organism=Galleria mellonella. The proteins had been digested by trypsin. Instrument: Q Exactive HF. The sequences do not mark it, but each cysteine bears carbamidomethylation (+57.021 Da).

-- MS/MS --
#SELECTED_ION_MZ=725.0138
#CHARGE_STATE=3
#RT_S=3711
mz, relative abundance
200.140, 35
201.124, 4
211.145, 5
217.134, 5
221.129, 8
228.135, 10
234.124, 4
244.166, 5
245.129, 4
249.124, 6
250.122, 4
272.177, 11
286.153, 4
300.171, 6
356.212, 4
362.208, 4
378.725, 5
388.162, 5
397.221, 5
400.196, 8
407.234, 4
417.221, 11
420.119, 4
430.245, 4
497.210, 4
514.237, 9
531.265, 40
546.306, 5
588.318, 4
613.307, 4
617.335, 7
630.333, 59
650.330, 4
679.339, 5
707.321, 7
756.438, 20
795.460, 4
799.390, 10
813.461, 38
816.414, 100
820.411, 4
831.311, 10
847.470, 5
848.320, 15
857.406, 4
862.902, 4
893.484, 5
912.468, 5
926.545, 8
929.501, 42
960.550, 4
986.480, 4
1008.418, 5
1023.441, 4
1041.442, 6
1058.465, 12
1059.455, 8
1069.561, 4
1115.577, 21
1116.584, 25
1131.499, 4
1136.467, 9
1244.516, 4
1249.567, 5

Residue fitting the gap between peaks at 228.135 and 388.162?
The gap comes to 160.027. The residue that fits is cysteine (C) with carbamidomethylation, residue mass 160.031.

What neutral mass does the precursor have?
It is 2172.020 Da, since (m/z − 1.00728) × 3 gives that value.

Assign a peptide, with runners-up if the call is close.
NICSGDSGGPLWLWVNNQR - near certain, 99%

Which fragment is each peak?
a2+ at 200.140, internal-PL at 211.145, b2+ at 228.135, internal-LW-CO at 272.177, y2-NH3+ at 286.153, internal-LW at 300.171, b3+ at 388.162, internal-PLW at 397.221, y3-NH3+ at 400.196, y3+ at 417.221, internal-CSGD at 420.119, y4-NH3+ at 514.237, y4+ at 531.265, y5-NH3+ at 613.307, y5+ at 630.333, internal-PLWLWV at 795.460, y6-NH3+ at 799.390, y6+ at 816.414, b9+ at 848.320, y7-NH3+ at 912.468, y7+ at 929.501, b11-NH3+ at 1041.442, b11+ at 1058.465, y8+ at 1115.577, y8+ 13C at 1116.584

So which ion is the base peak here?
Assignment for m/z 816.414: y6+, i.e. the last 6 residues (WVNNQR), charge 1+.